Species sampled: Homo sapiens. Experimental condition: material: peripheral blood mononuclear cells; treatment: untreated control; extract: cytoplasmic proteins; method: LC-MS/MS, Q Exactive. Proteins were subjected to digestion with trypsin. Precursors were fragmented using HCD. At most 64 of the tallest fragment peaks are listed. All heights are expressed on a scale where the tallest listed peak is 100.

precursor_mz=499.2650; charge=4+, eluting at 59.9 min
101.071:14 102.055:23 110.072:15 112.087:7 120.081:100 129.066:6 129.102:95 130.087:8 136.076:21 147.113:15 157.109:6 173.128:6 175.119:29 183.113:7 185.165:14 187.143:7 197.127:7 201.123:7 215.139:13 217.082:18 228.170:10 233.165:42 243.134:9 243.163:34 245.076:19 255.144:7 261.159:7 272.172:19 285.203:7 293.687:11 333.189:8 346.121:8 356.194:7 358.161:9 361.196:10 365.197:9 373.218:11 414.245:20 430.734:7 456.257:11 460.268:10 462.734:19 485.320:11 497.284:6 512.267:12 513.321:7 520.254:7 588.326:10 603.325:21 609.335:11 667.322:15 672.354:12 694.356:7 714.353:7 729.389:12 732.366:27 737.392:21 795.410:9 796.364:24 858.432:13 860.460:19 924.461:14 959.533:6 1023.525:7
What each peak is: Imm-E 102.055; Imm-R-NH3 112.087; Imm-F 120.081; y1-H2O 157.109; y1 175.119; y2-NH3 255.144; y2 272.172; b2 285.203; TDE internal 346.121; y3-NH3 356.194; DEI internal 358.161; b6²⁺ 365.197; y3 373.218; b3 414.245; y7-CH4SO²⁺ 430.734; y4-CH4SO 456.257; y7²⁺ 462.734; y8²⁺ 512.267; y4 520.254; y5-CH4SO 603.325; y5 667.322; b6 729.389; y12-H2O²⁺ 732.366; y6 796.364; b7 858.432; y7-CH4SO 860.460; y7 924.461; y8-CH4SO 959.533; y8 1023.525
Interpretation: RKEVTDEIVKEFM[+15.9949]TPR, high, 99%
Mods: oxidation on M13 | Theoretical neutral mass: 1993.0303 Da | Precursor mass error: +0.3 ppm | Bonds covered: 12 of 15 | Protein: Tryptophan--tRNA ligase, cytoplasmic (WARS1, P23381) | Position in protein: 449-464 | Order not shown by the fragments: R1-K2, V4-D6